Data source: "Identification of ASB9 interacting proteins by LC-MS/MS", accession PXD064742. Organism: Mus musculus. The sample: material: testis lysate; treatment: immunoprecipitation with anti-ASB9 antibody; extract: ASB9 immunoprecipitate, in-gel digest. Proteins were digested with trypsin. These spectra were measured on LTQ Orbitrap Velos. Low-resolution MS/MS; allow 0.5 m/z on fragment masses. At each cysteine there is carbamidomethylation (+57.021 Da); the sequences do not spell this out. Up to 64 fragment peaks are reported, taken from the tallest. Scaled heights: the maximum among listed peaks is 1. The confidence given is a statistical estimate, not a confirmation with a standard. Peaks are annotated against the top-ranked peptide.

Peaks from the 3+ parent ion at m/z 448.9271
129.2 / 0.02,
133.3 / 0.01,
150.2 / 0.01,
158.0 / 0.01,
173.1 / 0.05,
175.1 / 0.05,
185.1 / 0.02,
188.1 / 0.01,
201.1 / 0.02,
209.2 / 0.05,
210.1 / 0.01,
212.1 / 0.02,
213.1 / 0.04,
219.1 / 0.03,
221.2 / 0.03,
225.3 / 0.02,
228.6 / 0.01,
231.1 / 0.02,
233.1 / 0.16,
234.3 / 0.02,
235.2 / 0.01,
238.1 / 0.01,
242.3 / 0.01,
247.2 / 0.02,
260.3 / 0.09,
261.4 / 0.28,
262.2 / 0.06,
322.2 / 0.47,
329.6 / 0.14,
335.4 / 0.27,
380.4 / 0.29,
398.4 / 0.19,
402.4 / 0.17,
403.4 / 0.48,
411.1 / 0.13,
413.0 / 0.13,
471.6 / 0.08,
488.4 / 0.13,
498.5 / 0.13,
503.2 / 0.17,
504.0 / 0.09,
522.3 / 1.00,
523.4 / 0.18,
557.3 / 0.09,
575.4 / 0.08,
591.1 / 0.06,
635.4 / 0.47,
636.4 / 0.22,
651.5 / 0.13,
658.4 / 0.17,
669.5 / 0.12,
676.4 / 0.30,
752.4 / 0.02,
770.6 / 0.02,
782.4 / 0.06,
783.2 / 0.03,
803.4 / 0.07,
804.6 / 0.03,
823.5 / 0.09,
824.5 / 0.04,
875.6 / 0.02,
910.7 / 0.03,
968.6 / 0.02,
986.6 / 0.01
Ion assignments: y1 (175.1), y2 (322.2), y4 (522.3), y5 (669.5), y5++ (335.4), b4 (488.4), b5 (575.4), b6 (676.4), b7 (823.5), b2-NH3 (225.3), b6-H2O (658.4), b7-H2O++ (403.4), y8++ or b9-H2O++ (503.2), y4 M+1 (523.4), b7 M+1 (824.5)
Peptide: KLVFSTFSLFR
Assignment confidence: 99%
Modified residues: none | Elemental formula: C66H101N15O15 | Calculated monoisotopic mass: 1343.7602 Da | Mass error: -0.5 ppm | Cleavages seen: 6 of 10 | From protein: Steroid 17-alpha-hydroxylase/17,20 lyase (Cyp17a1, P27786) | Position in protein: 126-136 | Organism: Mus musculus | Measured neutral mass: 1343.759 Da